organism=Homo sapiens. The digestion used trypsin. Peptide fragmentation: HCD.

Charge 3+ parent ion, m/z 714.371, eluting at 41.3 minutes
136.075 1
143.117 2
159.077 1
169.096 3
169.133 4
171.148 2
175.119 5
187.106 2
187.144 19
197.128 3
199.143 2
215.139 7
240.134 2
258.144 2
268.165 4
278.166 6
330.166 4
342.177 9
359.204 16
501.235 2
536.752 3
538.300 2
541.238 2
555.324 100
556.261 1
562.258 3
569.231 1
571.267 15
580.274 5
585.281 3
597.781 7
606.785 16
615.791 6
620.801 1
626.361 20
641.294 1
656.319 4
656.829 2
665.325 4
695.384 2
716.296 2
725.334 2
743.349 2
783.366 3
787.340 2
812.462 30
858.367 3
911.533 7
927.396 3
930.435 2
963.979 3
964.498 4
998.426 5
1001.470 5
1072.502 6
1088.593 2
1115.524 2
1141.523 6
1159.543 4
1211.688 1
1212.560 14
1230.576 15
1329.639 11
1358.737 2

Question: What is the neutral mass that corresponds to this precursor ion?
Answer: 2140.091 Da, obtained as 3 × (m/z − 1.00728).

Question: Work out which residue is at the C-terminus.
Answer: R = arginine.

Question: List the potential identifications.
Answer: TLDSASAHFAASAVVSAPVPSR
Certainty: confident

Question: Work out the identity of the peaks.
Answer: 175.119 -> y1, 359.204 -> y3, 555.324 -> y5, 278.166 -> y5++, 626.361 -> y6, 812.462 -> y8, 911.533 -> y9, 1211.688 -> y13, 1358.737 -> y14, 963.979 -> y20++, 215.139 -> b2, 330.166 -> b3, 783.366 -> b8, 930.435 -> b9, 1001.470 -> b10, 501.235 -> b10++, 1072.502 -> b11, 536.752 -> b11++, 1159.543 -> b12, 580.274 -> b12++, 1230.576 -> b13, 615.791 -> b13++, 1329.639 -> b14, 665.325 -> b14++, 342.177 -> y3-NH3, 538.300 -> y5-NH3, 695.384 -> y7-H2O, 197.128 -> b2-H2O, 1141.523 -> b12-H2O, 571.267 -> b12-H2O++, 1212.560 -> b13-H2O, 606.785 -> b13-H2O++, 656.319 -> b14-H2O++, 187.144 -> a2, 159.077 -> int(SA), 169.096 -> int(AP), 171.148 -> int(VV-CO), 187.106 -> int(VS), 199.143 -> int(VV), 240.134 -> int(SAV-H2O), 258.144 -> int(SAV), 268.165 -> int(APV)

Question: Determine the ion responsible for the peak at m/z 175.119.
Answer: The m/z 175.119 peak is y1, meaning the last residue (R), charge 1+.

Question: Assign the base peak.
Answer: m/z 555.324 is labelled y5, which refers to the last 5 residues (PVPSR), charge 1+.

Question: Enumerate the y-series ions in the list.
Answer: y1, y3, y5, y6, y8, y9, y13, y14 and y20.

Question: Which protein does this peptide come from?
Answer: Enhancer of polycomb homolog 2 (EPC2, Q52LR7), residues 630 to 651.